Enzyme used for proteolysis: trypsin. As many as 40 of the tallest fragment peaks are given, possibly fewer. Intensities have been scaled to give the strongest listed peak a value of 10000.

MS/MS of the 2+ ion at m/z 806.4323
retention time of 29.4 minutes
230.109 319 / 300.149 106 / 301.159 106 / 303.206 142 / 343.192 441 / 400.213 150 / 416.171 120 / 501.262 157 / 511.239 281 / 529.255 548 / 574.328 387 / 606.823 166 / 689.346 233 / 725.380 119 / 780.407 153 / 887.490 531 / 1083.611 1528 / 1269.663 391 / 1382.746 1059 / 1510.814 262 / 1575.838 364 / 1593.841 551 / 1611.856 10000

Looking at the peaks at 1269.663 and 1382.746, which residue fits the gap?
They sit 113.083 apart, and that matches leucine or isoleucine (L/I) (residue mass 113.084).

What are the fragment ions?
303.206 y2 +KR | 574.328 y5 +GVD | 689.346 y6 +D | 887.490 y8 +VV | 1083.611 y10 +PV | 606.823 y11 2+ +E | 1269.663 y12 +G | 1382.746 y13 +L | 1510.814 y14 +Q | 230.109 b2 +TQ | 343.192 b3 +L | 400.213 b4 +G | 529.255 b5 +E | 725.380 b7 +PV | 511.239 b5-H2O | 501.262 a5 | 1611.856 precursor | 300.149 internal LGE

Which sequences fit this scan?
#1 TQLGEPVVVDGVDKR (99%)